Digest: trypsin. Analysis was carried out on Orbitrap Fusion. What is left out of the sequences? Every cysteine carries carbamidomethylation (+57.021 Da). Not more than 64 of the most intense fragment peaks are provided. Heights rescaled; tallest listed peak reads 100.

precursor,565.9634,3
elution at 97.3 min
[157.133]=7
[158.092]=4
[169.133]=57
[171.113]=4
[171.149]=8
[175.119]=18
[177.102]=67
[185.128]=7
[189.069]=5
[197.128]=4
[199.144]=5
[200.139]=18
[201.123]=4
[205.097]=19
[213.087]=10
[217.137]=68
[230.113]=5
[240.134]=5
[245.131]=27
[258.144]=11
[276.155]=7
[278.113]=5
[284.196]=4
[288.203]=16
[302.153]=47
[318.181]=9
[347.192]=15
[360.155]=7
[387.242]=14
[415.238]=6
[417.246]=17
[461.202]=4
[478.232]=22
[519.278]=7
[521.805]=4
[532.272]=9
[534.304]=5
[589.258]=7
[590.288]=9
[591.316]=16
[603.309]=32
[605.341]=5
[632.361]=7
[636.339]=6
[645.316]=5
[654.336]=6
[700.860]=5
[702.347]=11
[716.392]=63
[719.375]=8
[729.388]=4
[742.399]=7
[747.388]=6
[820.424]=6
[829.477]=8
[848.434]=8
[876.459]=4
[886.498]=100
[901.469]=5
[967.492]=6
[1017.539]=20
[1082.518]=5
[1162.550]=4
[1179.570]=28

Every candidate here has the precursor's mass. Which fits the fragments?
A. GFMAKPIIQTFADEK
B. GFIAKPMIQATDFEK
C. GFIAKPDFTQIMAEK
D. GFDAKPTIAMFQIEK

The answer is C. Matched b and y ions stand at 2 for A, 7 for B, 15 for C and 6 for D.

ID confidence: 99%
Assignments:
a2	177.102
y10	1179.570
y4	478.232
b2	205.097
y5	591.316
y3	347.192
y6-NH3	702.347
y2-H2O	258.144
b3	318.181
y10²⁺	590.288
y6	719.375
y2	276.155
int PDF	360.155
int PDFTQ	589.258
y11²⁺	654.336
y8	967.492
y7	820.424
y9	1082.518
y10-NH3	1162.550
b7	729.388
b8	876.459
y4-NH3	461.202